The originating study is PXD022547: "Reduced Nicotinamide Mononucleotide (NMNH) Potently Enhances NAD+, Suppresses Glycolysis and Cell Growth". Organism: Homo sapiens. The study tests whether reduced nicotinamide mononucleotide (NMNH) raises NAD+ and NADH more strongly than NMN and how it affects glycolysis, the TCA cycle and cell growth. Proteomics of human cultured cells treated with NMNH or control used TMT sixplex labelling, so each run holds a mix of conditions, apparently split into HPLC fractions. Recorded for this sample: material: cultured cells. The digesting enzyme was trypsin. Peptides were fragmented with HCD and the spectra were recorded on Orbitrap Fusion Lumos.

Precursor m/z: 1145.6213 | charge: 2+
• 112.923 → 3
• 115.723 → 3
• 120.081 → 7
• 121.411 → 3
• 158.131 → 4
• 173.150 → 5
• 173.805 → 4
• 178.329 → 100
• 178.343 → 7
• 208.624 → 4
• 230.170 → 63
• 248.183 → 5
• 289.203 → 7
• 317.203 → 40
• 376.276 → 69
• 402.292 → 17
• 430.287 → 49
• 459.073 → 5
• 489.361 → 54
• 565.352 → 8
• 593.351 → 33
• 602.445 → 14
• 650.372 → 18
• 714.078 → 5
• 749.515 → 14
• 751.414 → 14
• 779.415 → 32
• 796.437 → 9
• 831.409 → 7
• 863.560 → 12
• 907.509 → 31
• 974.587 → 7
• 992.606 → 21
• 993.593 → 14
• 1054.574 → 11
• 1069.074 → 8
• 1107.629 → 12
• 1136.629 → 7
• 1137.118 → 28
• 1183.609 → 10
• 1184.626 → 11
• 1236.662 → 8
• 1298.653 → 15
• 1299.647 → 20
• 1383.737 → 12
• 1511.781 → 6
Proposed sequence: SIYGEK[TMT6plex]FEDENFILK[TMT6plex] (99%)
Monoisotopic mass: 2289.2298 Da | Explained intensity: 48% | Bond coverage: 9 of 14 | Source protein: Peptidyl-prolyl cis-trans isomerase A (PPIA, P62937) | Residues: 77-91 | Precursor neutral mass: 2289.228 Da | Order not fixed by the main ion series: S1-K6
What each peak is:
| m/z | ion |
|---|---|
| 376.28 | y1 |
| 489.36 | y2 |
| 602.45 | y3 |
| 749.52 | y4 |
| 863.56 | y5 |
| 992.61 | y6 |
| 1107.63 | y7 |
| 1236.66 | y8 |
| 1383.74 | y9 |
| 907.51 | b6 |
| 1054.57 | b7 |
| 1298.65 | b9 |
| 974.59 | y6-H2O |
| 1136.63 | parent-H2O++ |
| 1137.12 | parent-NH3++ |
| 120.08 | immonium F |
| 230.17 | tag ion |
| 1299.65 | b9 iso1 |